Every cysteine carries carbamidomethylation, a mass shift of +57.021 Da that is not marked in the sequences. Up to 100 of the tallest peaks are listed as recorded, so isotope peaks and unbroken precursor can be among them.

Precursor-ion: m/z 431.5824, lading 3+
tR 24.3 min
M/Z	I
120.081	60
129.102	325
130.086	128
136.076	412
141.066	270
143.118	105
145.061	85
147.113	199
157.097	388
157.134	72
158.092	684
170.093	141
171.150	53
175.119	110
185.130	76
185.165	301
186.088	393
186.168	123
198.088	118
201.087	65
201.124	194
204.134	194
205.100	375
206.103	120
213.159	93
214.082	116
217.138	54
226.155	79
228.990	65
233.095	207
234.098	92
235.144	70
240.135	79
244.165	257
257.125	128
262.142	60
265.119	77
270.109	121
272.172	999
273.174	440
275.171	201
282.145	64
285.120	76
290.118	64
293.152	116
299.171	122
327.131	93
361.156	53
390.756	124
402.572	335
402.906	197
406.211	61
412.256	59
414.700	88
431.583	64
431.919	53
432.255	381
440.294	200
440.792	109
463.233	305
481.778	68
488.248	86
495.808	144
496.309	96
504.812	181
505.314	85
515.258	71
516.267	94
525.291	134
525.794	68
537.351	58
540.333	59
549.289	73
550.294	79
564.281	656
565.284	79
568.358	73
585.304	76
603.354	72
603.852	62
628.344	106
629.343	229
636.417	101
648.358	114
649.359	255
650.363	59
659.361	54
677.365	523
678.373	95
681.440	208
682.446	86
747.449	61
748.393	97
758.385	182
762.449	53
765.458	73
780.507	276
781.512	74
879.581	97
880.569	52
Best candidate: SGS(-h2o)AEVVLRPAPK (0.70); or SGSAE(-h2o)VVLRPAPK (0.10)
The doubt is over which residue is modified.
Measured neutral mass: 1291.725 Da
Peaks accounted for for the first candidate:
147.113  y1
244.165  y2
412.256  y4
568.358  y5
681.440  y6
780.507  y7
390.756  y7^2
879.581  y8
440.294  y8^2
504.812  y9^2
540.333  y10^2
603.354  y12^2
402.572  y12^3
145.061  b2
214.082  b3
285.120  b4
525.291  b11^2
129.102  y1-18
130.086  y1-17
226.155  y2-18
495.808  y9-18^2
186.088  a3
257.125  a4
431.583  precursor^3
198.088  GS(-h2o)A internal
270.109  S(-h2o)AE internal
327.131  GS(-h2o)AE internal
402.906  y12^3+i
431.919  precursor^3+i
440.792  y8^2+i
496.309  y9-18^2+i
505.314  y9^2+i
525.794  b11^2+i
603.852  y12^2+i
682.446  y6+i
781.512  y7+i

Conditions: Recorded for this sample: organism: Metallosphaera javensis; material: whole cells; treatment: none (host monoculture). The proteins were cleaved with trypsin. Spectra from Orbitrap Exploris 480, fragmentation method HCD.